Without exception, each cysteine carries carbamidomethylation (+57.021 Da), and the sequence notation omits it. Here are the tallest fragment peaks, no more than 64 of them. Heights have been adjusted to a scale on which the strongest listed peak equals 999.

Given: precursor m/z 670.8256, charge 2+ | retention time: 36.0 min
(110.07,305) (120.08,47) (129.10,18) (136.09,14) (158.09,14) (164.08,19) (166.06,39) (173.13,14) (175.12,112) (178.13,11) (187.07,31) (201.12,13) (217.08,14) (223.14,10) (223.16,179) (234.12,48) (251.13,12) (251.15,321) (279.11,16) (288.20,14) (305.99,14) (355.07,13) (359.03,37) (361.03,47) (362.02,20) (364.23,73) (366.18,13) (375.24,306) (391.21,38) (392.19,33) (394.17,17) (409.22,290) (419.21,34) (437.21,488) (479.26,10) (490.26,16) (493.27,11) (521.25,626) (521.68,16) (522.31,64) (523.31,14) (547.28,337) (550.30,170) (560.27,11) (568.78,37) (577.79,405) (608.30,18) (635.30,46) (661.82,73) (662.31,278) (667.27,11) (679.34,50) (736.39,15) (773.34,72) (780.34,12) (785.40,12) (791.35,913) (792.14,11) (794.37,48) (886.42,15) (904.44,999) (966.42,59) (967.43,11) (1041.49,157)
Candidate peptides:
1. ADLHIEDGDSIR: 0.99
PTMs: none
Chemical formula: C55H89N17O22
Calculated monoisotopic mass: 1339.6368 Da
Explained intensity: 91%
Protein's organism: Homo sapiens
Order taken from the database: G8-D9
Peak identities:
(110.07,305) [imm(H)] (120.08,47) [?] (129.10,18) [?] (136.09,14) [?] (158.09,14) [y1-17] (164.08,19) [?] (166.06,39) [?] (173.13,14) [int(SI-28)] (175.12,112) [y1] (178.13,11) [?] (187.07,31) [b2] (201.12,13) [int(SI)] (217.08,14) [?] (223.14,10) [?] (223.16,179) [int(LH-28)] (234.12,48) [?] (251.13,12) [?] (251.15,321) [int(LH)] (279.11,16) [?] (288.20,14) [y2] (305.99,14) [?] (355.07,13) [?] (359.03,37) [?] (361.03,47) [?] (362.02,20) [?] (364.23,73) [int(LHI)] (366.18,13) [int(DLH)] (375.24,306) [y3] (391.21,38) [?] (392.19,33) [?] (394.17,17) [?] (409.22,290) [a4] (419.21,34) [b4-18] (437.21,488) [b4] (479.26,10) [int(DLHI)] (490.26,16) [?] (493.27,11) [int(LHIE)] (521.25,626) [y9(2+)] (521.68,16) [?] (522.31,64) [?] (523.31,14) [?] (547.28,337) [y5] (550.30,170) [b5] (560.27,11) [?] (568.78,37) [y10-18(2+)] (577.79,405) [y10(2+)] (608.30,18) [?] (635.30,46) [y11(2+)] (661.82,73) [prec-18(2+)] (662.31,278) [y6] (667.27,11) [?] (679.34,50) [b6] (736.39,15) [?] (773.34,72) [y7-18] (780.34,12) [?] (785.40,12) [?] (791.35,913) [y7] (792.14,11) [?] (794.37,48) [b7] (886.42,15) [y8-18] (904.44,999) [y8] (966.42,59) [b9] (967.43,11) [?] (1041.49,157) [y9]

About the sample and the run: Sample source (organism): Homo sapiens. How were the ions fragmented? By HCD.